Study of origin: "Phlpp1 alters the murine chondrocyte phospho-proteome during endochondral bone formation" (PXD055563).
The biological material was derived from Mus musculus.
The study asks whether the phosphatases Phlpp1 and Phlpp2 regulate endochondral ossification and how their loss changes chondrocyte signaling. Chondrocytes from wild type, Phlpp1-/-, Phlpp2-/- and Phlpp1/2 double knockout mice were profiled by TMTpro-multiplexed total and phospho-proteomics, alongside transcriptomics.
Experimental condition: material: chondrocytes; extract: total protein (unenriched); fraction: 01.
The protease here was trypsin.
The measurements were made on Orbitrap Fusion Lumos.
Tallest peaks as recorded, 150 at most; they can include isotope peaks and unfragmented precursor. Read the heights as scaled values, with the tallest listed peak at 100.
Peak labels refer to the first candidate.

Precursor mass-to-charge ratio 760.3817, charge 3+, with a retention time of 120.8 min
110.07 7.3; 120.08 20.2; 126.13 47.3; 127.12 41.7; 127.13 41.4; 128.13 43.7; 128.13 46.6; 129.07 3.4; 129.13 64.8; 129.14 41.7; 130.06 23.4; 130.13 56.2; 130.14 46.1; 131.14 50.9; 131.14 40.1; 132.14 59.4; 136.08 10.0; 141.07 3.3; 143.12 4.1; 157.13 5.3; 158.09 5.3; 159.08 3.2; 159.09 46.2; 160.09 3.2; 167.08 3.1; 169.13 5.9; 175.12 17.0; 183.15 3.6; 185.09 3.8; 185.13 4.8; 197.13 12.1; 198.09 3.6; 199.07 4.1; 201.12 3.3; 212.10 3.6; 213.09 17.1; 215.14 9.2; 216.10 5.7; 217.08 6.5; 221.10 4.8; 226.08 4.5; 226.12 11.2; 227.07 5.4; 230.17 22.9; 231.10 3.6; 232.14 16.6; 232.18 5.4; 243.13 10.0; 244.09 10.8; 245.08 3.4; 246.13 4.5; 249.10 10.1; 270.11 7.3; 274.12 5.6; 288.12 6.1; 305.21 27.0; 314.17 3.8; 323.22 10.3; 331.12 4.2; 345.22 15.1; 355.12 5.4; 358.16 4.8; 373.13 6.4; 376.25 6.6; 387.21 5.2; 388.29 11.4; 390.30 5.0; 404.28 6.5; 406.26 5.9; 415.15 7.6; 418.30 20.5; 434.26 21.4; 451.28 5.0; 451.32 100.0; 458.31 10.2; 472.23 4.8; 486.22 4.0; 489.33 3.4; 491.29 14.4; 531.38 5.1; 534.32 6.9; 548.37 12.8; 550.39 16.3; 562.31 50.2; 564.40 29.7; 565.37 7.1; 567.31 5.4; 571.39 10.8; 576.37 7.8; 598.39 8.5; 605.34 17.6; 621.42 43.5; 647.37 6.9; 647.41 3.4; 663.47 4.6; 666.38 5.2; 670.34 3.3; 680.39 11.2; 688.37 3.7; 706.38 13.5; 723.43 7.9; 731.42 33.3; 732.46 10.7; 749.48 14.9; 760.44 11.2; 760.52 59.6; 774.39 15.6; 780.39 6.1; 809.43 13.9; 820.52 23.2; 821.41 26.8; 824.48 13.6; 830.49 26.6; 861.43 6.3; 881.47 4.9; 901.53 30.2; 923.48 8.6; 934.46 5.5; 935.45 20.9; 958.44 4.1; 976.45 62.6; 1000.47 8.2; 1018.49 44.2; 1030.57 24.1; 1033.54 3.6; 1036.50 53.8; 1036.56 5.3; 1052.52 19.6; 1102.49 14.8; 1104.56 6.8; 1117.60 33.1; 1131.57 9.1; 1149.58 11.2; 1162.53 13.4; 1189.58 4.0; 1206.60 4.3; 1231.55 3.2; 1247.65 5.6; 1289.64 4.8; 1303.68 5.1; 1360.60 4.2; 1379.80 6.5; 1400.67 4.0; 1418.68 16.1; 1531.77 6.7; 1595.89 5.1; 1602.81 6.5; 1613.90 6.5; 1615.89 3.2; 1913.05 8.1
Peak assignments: tag reporter (126.13) | tag reporter (127.12) | tag reporter (127.13) | tag reporter (128.13) | tag reporter (128.13) | tag reporter (129.13) | tag reporter (129.14) | tag reporter (130.13) | tag reporter (130.14) | tag reporter (131.14) | tag reporter (131.14) | tag reporter (132.14) | y1-NH3 (158.09) | W immonium (159.09) | W immonium isotope (160.09) | y1 (175.12) | y2 (232.14) | int. SEA-H2O (270.11) | int. SEA (288.12) | whole tag (305.21) | y3 (345.22) | int. C(cam)LL (387.21) | a1 (406.26) | int. PDSD (415.15) | b1 (434.26) | y4 (458.31) | a2 (534.32) | b2 (562.31) | y5 (571.39) | y6 (731.42) | b4 (774.39) | y7 (830.49) | b5 (861.43) | y8 (901.53) | b6-H2O (958.44) | b6 (976.45) | y9 (1030.57) | y10 (1117.60) | b7 (1162.53) | b8-H2O (1231.55) | y11 (1303.68) | b9-H2O (1360.60)
Top candidate: (tmtpro)-EQPDSDWSEAVC(cam)LLIGR (confident)
Precursor mass error: +0.4 ppm
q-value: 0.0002
From protein: Anaphase-promoting complex subunit 1 (Anapc1, P53995)
Residues: 964-980
Organism: Mus musculus
Observed mass: 2278.123 Da
Residues whose order the peaks leave open: P3-D4